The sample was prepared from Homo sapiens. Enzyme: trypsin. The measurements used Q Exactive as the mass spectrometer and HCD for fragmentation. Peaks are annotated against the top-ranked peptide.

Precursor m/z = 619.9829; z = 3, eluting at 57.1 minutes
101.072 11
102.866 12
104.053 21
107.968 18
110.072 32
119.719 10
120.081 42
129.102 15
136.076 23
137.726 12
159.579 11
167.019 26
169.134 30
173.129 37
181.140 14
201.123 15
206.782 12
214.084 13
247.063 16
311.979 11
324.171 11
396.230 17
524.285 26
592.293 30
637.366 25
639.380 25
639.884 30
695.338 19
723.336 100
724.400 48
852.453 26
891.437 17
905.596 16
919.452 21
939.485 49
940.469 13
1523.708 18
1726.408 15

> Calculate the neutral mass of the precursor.
In daltons, 1856.927, from (m/z − 1.00728) × 3.

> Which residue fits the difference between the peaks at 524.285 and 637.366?
Delta = 113.081; match: leucine or isoleucine (L/I) (residue mass 113.084).

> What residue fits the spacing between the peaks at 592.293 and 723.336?
Here the gap is 131.043, a match for methionine (M) with its residue mass of 131.040.

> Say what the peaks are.
181.140 y1 | 396.230 y3 | 524.285 y4 | 637.366 y5 | 724.400 y6 | 852.453 y7 | 939.485 y8 | 592.293 b4 | 723.336 b5 | 919.452 b7 | 695.338 a5 | 173.129 internal SL-CO | 201.123 internal SL | 101.072 Imm-Q | 104.053 Imm-M

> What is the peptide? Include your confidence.
#1 R[Label:13C(6)]WENMPVSQSLQTNR[Label:13C(6)] (probable)

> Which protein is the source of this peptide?
Vacuolar protein-sorting-associated protein 36 (VPS36, Q86VN1), residues 130 to 144.

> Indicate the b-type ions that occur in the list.
b4, b5 and b7.

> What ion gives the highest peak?
The ion b5 gives the peak at m/z 723.336; it corresponds to the first 5 residues (RWENM), charge 1+.

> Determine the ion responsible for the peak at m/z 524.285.
The peak at m/z 524.285 comes from y4, that is, the last 4 residues (QTNR), charge 1+.